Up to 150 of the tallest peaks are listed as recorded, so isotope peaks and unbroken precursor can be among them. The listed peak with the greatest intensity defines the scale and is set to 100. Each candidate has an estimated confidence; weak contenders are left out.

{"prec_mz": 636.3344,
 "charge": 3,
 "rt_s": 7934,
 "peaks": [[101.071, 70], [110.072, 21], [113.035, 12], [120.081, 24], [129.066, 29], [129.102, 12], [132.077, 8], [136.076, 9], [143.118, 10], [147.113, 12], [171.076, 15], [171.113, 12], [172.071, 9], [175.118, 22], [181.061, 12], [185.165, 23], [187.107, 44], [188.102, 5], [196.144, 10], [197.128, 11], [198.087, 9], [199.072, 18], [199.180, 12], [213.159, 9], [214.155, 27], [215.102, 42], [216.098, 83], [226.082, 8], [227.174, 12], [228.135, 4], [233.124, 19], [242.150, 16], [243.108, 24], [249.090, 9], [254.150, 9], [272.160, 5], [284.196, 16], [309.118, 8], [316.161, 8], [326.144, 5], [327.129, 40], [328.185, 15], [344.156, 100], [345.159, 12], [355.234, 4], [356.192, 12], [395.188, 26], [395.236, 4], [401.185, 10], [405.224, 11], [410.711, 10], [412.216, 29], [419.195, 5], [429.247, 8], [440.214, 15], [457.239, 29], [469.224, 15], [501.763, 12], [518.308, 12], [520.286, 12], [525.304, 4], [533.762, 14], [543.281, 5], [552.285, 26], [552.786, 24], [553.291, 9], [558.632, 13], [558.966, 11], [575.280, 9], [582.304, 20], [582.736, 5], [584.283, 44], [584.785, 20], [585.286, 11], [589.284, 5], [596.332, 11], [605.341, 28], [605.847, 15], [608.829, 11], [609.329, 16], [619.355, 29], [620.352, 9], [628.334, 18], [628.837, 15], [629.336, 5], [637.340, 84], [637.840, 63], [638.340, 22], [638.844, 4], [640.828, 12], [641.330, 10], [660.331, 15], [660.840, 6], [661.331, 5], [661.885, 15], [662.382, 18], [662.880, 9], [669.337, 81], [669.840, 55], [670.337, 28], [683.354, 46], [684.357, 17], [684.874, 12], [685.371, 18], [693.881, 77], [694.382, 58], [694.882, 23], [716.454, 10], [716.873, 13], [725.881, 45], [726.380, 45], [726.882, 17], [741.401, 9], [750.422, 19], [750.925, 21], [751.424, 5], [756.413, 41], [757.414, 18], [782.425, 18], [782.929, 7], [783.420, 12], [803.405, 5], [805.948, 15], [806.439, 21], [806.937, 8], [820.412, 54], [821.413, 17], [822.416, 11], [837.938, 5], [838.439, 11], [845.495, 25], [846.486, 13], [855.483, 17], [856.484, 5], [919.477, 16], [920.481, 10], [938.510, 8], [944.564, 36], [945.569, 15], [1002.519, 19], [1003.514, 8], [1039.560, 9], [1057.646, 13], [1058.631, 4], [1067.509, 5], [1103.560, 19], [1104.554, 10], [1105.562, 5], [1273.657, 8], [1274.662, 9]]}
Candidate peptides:
* TNQLLGLTM[Oxidation]VHTLFM[Oxidation]R | 99%
Mods: oxidation on M9 and oxidation on M15; Monoisotopic mass: 1905.9805 Da; Precursor mass error: +0.5 ppm; Bonds covered: 13 of 15; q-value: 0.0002; Residues whose order the peaks leave open: T1-N2, F14-M15
Peak assignments: 175.118 (y_1+ +R); 469.224 (y_3+ +FM[Oxidation]); 582.304 (y_4+ +L); 683.354 (y_5+ +T); 820.412 (y_6+ +H); 410.711 (y_6++); 919.477 (y_7+ +V); 533.762 (y_8++ +M[Oxidation]); 584.283 (y_9++ +T); 640.828 (y_10++ +L); 669.337 (y_11++ +G); 725.881 (y_12++ +L); 782.425 (y_13++ +L); 216.098 (b_2+ +TN); 344.156 (b_3+ +Q); 457.239 (b_4+ +L); 405.224 (y_3-CH4SO+); 518.308 (y_4-CH4SO+); 619.355 (y_5-CH4SO+); 756.413 (y_6-CH4SO+); 855.483 (y_7-CH4SO+); 1002.519 (y_8-CH4SO+); 501.763 (y_8-CH4SO++); 1103.560 (y_9-CH4SO+); 552.285 (y_9-CH4SO++); 575.280 (y_9-H2O++); 608.829 (y_10-CH4SO++); 637.340 (y_11-CH4SO++); 660.331 (y_11-H2O++); 693.881 (y_12-CH4SO++); 716.873 (y_12-H2O++); 750.422 (y_13-CH4SO++); 837.938 (y_14-NH3++); 198.087 (b_2-H2O+); 199.072 (b_2-NH3+); 326.144 (b_3-H2O+); 327.129 (b_3-NH3+); 440.214 (b_4-NH3+); 609.329 (b_6-H2O+); 188.102 (a_2+); 316.161 (a_3+); 429.247 (a_4+); 254.150 (internal GLT-H2O); 272.160 (internal GLT); 284.196 (internal LLG); 355.234 (internal QLL); 356.192 (internal NQL); 419.195 (internal GLTM[Oxidation]); 101.071 (imm Q); 110.072 (imm H); 120.081 (imm F); 345.159 (b_3+ M+1); 552.786 (y_9-CH4SO++ M+1); 553.291 (y_9-CH4SO++ M+2); 584.785 (y_9++ M+1); 585.286 (y_9++ M+2); 620.352 (y_5-CH4SO+ M+1); 637.840 (y_11-CH4SO++ M+1); 638.340 (y_11-CH4SO++ M+2); 638.844 (y_11-CH4SO++ M+3); 641.330 (y_10++ M+1); 669.840 (y_11++ M+1); 670.337 (y_11++ M+2); 684.357 (y_5+ M+1); 694.382 (y_12-CH4SO++ M+1); 694.882 (y_12-CH4SO++ M+2); 726.380 (y_12++ M+1); 726.882 (y_12++ M+2); 750.925 (y_13-CH4SO++ M+1); 751.424 (y_13-CH4SO++ M+2); 757.414 (y_6-CH4SO+ M+1); 782.929 (y_13++ M+1); 821.413 (y_6+ M+1); 822.416 (y_6+ M+2); 856.484 (y_7-CH4SO+ M+1); 920.481 (y_7+ M+1); 1003.514 (y_8-CH4SO+ M+1); 1104.554 (y_9-CH4SO+ M+1); 1105.562 (y_9-CH4SO+ M+2)

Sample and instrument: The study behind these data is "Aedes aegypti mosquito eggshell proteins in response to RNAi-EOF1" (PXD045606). The sample was sourced from Aedes aegypti aegypti. enzyme=trypsin. The instrument in this experiment was Q Exactive Plus.